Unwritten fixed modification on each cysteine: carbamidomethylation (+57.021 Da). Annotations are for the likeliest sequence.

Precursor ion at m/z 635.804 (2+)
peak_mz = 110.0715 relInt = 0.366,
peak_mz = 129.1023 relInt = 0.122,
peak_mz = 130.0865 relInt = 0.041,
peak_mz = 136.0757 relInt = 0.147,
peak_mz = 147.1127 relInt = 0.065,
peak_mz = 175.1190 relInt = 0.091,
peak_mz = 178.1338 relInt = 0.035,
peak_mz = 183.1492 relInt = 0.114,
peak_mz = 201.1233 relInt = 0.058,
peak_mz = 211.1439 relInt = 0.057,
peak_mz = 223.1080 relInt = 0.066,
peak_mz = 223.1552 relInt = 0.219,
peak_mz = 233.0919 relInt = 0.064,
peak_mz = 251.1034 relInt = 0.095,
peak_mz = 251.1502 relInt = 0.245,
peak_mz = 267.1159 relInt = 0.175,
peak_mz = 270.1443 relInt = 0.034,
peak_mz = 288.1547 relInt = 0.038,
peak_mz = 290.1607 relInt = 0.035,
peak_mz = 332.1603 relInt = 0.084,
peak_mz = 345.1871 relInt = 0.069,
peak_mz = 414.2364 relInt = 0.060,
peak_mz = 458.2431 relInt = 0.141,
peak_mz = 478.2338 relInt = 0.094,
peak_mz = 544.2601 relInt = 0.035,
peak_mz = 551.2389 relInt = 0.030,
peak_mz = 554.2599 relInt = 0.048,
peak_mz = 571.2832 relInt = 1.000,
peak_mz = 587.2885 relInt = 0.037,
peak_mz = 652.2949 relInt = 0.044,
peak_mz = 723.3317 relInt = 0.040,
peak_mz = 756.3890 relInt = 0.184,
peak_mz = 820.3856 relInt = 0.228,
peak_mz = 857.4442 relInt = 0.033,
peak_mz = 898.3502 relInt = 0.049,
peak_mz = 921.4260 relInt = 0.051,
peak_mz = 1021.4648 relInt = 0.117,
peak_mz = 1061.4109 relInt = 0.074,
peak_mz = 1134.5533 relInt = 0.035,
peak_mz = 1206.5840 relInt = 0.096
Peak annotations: 147.1127 -> y1 +K; 478.2338 -> y4 +PM[Oxidation]S; 652.2949 -> y6 +SS; 723.3317 -> y7 +A; 820.3856 -> y8 +P; 921.4260 -> y9 +T; 251.1034 -> b2 +YS; 129.1023 -> y1-H2O; 130.0865 -> y1-NH3; 414.2364 -> y4-CH4SO; 756.3890 -> y8-CH4SO; 233.0919 -> b2-H2O; 332.1603 -> b3-H2O; 223.1080 -> a2; 270.1443 -> int TPA; 288.1547 -> int SVT; 136.0757 -> imm(Y)
Plausible peptides:
1. YSVTPASSPM[Oxidation]SK	high
Modifications: oxidation on M10; Chemical formula: C54H87N13O20S; Observed mass: 1269.593 Da

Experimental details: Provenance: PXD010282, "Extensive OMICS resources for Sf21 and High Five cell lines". Organisms in this study: Spodoptera frugiperda and Trichoplusia ni. Recorded for this sample: strain: Sf21; material: cells; extract: tryptic peptides, high pH reversed-phase prefractionated; method: MaxQuant Andromeda peak list, HCD FTMS. Digest: trypsin. Where isotope peaks gave a fragment's charge, it was converted to its singly charged m/z.